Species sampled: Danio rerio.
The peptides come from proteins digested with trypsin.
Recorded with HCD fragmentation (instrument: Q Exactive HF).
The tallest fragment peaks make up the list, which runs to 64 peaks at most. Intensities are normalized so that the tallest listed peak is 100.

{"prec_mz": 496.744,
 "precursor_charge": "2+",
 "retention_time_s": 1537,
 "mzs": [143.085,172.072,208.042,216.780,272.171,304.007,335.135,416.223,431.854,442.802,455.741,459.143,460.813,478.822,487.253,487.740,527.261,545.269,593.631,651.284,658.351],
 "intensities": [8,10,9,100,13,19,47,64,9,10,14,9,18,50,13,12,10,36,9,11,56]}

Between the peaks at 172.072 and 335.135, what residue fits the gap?
The interval measures 163.063 and matches tyrosine (Y), residue mass 163.063.

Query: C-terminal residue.
Arginine (R)

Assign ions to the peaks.
416.22 = y4 | 658.35 = y6 | 335.14 = b3 | 545.27 = y5 | 487.74 = p-H2O^2+ | 172.07 = b2 | 527.26 = y5-H2O

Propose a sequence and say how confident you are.
NGYIEPGSR
Certainty: almost certain
Alternative assignments: none found

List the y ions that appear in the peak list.
y4, y5 and y6.